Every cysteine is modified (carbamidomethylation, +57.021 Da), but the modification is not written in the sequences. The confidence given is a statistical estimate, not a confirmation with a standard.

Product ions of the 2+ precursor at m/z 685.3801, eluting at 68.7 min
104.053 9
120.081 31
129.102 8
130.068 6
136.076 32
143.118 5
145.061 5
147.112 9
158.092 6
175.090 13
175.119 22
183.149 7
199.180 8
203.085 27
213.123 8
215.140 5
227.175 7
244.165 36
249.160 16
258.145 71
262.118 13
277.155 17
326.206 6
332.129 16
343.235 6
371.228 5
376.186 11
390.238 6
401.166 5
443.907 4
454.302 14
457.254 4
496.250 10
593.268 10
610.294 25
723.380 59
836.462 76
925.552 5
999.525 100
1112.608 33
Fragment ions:
y1	175.12
y4	496.25
y5	610.29
y6	723.38
y7	836.46
y8	999.53
y9	1112.61
b2	145.06
b3	258.15
b4	371.23
y1-NH3	158.09
y5-NH3	593.27
a4	343.24
int LL-CO	199.18
int LL	227.18
int LY-CO	249.16
int LY	277.16
int LLY	390.24
immonium Y	136.08
Peptide matches:
  SGLLYLINSYAR - very high, 99%
Modified residues: none | Elemental formula: C63H100N16O18 | Precursor mass error: +4.0 ppm | Backbone bonds with an ion: 8 of 11 | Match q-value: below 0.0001

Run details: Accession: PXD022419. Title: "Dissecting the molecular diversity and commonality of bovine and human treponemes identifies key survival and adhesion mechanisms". Recorded for this sample: material: cell pellet. Proteins were subjected to digestion with trypsin. Spectrometer: Q Exactive.